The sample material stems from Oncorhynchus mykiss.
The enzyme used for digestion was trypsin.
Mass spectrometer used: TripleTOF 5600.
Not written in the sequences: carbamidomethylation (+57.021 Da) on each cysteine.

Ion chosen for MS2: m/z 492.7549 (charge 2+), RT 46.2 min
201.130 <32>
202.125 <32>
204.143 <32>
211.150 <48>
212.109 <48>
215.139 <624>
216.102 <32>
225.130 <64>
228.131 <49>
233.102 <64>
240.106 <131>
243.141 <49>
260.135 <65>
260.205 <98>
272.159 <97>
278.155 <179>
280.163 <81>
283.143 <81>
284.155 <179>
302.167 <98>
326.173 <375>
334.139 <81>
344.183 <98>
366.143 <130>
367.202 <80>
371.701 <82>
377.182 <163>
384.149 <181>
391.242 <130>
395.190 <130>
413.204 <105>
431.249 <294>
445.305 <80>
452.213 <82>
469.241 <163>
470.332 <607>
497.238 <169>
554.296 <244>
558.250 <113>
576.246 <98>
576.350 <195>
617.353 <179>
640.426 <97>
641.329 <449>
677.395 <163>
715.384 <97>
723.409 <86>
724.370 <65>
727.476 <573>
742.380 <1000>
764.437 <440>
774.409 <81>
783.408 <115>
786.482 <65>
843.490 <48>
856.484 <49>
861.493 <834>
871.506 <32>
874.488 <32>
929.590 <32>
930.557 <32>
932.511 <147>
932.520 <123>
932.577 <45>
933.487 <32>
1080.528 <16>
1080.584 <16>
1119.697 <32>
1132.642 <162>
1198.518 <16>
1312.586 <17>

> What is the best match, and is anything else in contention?
EITSYIMK
How sure: 98%
Also possible: none in contention

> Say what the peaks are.
742.380 = y6, 215.139 = a2, 641.329 = y5, 326.173 = b3-H2O, 554.296 = y4, 278.155 = y2, 391.242 = y3, 413.204 = b4-H2O, 344.183 = b3, 371.701 = y6^2, 724.370 = y6-H2O

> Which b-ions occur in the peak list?
b3.

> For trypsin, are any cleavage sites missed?
Missed sites: 0.

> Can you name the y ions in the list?
y2, y3, y4, y5 and y6.